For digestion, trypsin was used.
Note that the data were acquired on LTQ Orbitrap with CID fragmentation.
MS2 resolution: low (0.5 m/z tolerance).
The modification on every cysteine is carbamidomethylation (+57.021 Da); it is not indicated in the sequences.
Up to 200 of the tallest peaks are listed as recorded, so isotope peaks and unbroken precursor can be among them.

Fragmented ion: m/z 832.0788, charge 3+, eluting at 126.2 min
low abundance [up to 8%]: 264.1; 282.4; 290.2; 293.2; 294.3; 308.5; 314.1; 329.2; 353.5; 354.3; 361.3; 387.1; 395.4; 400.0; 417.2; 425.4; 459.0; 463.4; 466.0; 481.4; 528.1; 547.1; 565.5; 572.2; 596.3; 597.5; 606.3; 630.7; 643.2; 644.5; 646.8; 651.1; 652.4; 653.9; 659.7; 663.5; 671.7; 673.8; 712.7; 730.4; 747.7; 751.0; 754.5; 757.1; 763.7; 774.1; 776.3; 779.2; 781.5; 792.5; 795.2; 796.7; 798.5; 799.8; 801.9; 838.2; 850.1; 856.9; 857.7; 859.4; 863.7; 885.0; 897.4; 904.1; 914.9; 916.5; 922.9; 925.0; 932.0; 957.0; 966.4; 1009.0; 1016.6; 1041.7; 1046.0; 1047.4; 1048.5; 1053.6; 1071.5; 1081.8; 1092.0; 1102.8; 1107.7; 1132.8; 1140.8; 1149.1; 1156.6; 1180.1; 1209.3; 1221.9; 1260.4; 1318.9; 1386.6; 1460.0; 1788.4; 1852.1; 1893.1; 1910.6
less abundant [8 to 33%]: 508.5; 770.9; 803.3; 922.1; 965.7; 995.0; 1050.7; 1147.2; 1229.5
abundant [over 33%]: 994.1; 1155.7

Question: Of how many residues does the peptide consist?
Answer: The peptide has 24 residues.

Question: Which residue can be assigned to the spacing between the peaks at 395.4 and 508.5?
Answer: The step is 113.1; leucine or isoleucine (L/I) has residue mass 113.1 and matches it.

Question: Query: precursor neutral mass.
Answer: 2493.215 Da, the result of (m/z minus 1.00728) times 3.

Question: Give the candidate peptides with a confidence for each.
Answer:
1. SPPLIGSESAYESFLSADDKAPGR (very strong, 99%)

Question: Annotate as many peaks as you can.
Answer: b3-H2O 264.1 | b4 395.4 | b5 508.5 | y6 643.2 | y22^3 770.9 | y23^3 803.3 | y16^2 857.7 | y9 916.5 | y17^2 922.1 | y18^2 965.7 | y19^2 994.1 | y20^2 1050.7 | y22^2 1155.7

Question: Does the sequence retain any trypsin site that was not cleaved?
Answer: Cleavage was missed after K20, for a total of 1.